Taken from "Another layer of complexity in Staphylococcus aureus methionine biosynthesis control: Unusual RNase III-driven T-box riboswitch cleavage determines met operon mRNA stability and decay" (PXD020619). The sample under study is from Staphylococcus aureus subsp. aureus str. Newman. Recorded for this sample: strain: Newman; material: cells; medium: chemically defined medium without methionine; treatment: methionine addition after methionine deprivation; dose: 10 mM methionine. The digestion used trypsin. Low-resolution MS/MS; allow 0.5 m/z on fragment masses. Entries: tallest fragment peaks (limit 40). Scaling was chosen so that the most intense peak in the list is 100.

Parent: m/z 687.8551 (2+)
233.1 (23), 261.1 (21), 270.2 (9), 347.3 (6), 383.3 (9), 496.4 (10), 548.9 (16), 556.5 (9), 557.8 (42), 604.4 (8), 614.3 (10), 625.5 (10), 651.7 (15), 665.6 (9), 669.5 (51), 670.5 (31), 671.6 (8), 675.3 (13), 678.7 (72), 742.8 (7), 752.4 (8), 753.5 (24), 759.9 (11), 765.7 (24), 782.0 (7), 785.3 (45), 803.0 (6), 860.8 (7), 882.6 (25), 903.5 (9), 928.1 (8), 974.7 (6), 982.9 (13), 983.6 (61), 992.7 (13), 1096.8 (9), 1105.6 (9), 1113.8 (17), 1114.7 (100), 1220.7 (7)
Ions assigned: 270.2 (y2+ +DK[Label:13C(6)15N(2)]), 383.3 (y3+ +L), 496.4 (y4+ +L), 625.5 (y5+ +E), 753.5 (y6+ +Q), 882.6 (y7+ +E), 983.6 (y8+ +T), 1114.7 (y9+ +M), 557.8 (y9++), 614.3 (y10++ +L), 261.1 (b2+ +FL), 992.7 (b8+), 1105.6 (b9+ +L), 1220.7 (b10+ +D), 548.9 (y9-H2O++), 604.4 (b5-H2O+), 974.7 (b8-H2O+), 233.1 (a2+), 678.7 (p-H2O++)
Peptide matches: {"FLMTEQELLDK[Label:13C(6)15N(2)]": "99%"}
Modifications: a heavy SILAC label on K11 | Precursor mass error: -2.6 ppm | Intensity explained: 60% | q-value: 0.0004 | From protein: ATP-dependent zinc metalloprotease FtsH (ftsH, A0A0H3KEJ6) | Protein's organism: Staphylococcus aureus | Measured neutral mass: 1373.696 Da